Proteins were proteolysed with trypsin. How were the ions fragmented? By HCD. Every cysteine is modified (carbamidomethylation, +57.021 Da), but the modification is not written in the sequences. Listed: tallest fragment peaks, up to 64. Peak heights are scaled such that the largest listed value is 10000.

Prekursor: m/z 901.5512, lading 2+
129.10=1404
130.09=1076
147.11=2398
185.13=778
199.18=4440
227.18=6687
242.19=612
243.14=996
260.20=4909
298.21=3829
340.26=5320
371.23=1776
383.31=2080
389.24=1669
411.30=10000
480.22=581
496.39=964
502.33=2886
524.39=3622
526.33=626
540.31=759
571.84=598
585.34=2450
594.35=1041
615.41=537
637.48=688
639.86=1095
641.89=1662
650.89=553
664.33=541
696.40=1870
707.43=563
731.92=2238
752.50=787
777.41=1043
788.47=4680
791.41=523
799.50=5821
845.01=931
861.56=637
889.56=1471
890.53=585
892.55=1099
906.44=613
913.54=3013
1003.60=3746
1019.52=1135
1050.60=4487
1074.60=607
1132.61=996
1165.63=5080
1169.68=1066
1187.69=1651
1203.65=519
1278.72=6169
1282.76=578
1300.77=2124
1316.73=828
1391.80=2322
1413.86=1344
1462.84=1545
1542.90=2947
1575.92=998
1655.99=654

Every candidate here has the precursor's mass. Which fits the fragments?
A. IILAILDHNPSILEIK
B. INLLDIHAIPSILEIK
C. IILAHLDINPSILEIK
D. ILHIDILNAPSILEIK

Choice A (IILAILDHNPSILEIK). Matched ions (b and y): 34 for A, 17 for B, 27 for C and 19 for D.

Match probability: 99%
Labelled peaks: 129.10: y1-H2O; 130.09: y1-NH3; 147.11: y1; 185.13: int. LA; 199.18: a2; 227.18: b2; 242.19: y2-H2O; 243.14: int. LE; 260.20: y2; 298.21: int. ILA; 340.26: b3; 371.23: y3-H2O; 383.31: a4; 389.24: y3; 411.30: b4; 480.22: int. LDHN; 496.39: a5; 502.33: y4; 524.39: b5; 540.31: int. PSILE; 585.34: b11-H2O++; 594.35: b11++; 615.41: y5; 637.48: b6; 639.86: y11++; 641.89: b12-H2O++; 650.89: b12++; 696.40: y12++; 707.43: b13++; 731.92: y13++; 752.50: b7; 788.47: y14++; 799.50: y7; 845.01: y15++; 861.56: a8; 889.56: b8; 892.55: p-H2O++; 913.54: y8; 1003.60: b9; 1050.60: y9; 1165.63: y10; 1169.68: b11-H2O; 1187.69: b11; 1278.72: y11; 1282.76: b12-H2O; 1300.77: b12; 1391.80: y12; 1413.86: b13; 1462.84: y13; 1542.90: b14; 1575.92: y14; 1655.99: b15